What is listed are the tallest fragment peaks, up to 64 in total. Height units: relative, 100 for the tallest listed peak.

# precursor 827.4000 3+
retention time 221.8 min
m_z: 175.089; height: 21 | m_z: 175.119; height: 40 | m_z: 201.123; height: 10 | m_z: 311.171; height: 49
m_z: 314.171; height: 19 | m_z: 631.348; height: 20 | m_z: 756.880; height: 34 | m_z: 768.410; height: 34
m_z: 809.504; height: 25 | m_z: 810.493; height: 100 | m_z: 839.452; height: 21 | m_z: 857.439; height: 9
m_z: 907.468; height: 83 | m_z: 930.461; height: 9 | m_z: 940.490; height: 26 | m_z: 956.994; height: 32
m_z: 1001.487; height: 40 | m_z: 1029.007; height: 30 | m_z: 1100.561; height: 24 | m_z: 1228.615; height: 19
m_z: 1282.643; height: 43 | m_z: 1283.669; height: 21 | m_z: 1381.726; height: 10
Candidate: AMDSYVTSLMVNDLTAHAANSLR, probable
Modified residues: none; Elemental formula: C104H170N30O36S2; Error: -2.2 ppm; Share of listed intensity explained: 52%; Bonds covered: 10 of 22; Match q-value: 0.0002
Ion assignments: y1 (175.119); y6 (631.348); y7 (768.410); y8 (839.452); y9 (940.490); y12 (1282.643); y13 (1381.726); y14++ (756.880); y17++ (907.468); y18++ (956.994); a2 (175.089); int(VT) (201.123)

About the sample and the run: organism=Pseudomonas putida KT2440. Sample details: strain: PaW85 (KT2440 isogenic); material: whole cells; genotype: wild type; medium: M9 glucose + casamino acids; time: mid-log phase. Digest: trypsin. Spectrometer: LTQ Orbitrap XL.